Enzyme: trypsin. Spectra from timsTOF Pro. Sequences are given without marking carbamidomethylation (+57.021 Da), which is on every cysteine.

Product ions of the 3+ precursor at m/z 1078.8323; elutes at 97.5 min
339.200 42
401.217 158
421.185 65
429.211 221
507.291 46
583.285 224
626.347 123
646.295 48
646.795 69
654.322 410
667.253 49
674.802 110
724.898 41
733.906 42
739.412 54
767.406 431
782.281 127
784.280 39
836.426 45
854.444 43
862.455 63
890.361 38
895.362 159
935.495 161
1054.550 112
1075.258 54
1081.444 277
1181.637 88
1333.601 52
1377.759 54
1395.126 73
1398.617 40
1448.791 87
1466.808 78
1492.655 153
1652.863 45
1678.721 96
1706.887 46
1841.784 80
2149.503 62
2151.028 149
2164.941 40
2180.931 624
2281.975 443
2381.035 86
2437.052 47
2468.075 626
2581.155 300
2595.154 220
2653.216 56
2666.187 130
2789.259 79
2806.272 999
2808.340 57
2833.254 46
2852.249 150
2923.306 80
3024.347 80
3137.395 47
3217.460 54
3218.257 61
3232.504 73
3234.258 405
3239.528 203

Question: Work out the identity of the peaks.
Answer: internal PGAI 339.20, a4 401.22, y3 421.19, b4 429.21, b6 583.29, y10(2+) 646.30, y10(2+) M+1 646.80, b7 654.32, y5 667.25, y11(2+) 674.80, a8 739.41, b8 767.41, y6 782.28, b9-H2O 836.43, b9 854.44, y7 895.36, b10-H2O 935.50, b11 1054.55, y8 1081.44, y27-NH3(2+) 1395.13, y13 1492.66, y15 1678.72, y16 1841.78, y20 2180.93, y21 2281.98, y22 2381.04, y23 2468.08, y24 2581.16, y27-NH3 2789.26, y27 2806.27

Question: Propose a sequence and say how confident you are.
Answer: (pyro)-QLGFPGAISVTPGGQYGEGSGPIWLDDMNCK (0.99)

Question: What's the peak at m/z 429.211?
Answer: Assignment for m/z 429.211: b4, i.e. the first 4 residues (QLGF), charge 1+.

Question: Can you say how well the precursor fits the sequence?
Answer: Expected m/z 1078.8339; deviation -1.5 ppm.

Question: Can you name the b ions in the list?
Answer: b4, b6, b7, b8, b9 and b11.